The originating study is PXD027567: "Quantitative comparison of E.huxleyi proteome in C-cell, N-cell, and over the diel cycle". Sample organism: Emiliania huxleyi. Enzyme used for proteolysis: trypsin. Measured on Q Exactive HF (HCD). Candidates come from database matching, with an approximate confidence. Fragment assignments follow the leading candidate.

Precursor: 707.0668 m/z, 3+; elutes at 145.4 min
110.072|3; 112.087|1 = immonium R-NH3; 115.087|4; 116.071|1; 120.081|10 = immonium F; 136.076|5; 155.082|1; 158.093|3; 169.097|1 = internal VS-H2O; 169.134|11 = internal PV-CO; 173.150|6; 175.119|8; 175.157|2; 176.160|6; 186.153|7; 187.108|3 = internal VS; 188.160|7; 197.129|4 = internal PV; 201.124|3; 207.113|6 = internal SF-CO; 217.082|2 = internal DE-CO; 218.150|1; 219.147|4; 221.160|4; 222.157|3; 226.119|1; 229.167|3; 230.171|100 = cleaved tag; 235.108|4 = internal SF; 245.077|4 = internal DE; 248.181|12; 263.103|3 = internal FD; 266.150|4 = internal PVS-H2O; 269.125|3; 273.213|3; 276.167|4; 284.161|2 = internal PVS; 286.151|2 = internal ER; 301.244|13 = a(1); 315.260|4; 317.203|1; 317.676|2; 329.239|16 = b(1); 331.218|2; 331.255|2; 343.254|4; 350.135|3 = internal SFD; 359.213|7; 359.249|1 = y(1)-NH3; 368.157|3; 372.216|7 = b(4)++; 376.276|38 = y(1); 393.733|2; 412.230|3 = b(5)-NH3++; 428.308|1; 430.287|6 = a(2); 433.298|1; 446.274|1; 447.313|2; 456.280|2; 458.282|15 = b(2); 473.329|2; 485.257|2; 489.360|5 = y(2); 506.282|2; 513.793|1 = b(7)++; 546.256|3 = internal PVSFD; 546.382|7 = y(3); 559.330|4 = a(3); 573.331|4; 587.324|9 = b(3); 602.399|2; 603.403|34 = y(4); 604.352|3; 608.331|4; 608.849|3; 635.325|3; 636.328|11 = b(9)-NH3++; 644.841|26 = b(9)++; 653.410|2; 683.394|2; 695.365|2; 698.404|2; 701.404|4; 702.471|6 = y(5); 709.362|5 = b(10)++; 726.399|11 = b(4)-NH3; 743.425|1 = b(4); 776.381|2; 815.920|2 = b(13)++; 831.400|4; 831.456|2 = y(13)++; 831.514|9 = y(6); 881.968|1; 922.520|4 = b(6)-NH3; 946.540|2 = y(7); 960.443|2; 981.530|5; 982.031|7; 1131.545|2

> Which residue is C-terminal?
Lysine, K.

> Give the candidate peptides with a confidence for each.
(tmt)-VEERPVSFDEVGGLK(tmt) (confidence 0.99)

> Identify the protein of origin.
Branched-chain amino acid aminotransferase (EMIHUDRAFT_429767, R1F672), residues 285 to 299.

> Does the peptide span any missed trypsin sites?
There are none.

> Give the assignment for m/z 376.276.
Assignment for m/z 376.276: y(1), i.e. the last residue (K), charge 1+.

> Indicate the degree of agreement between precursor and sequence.
The error is +2.8 ppm, given a calculated m/z of 707.0648.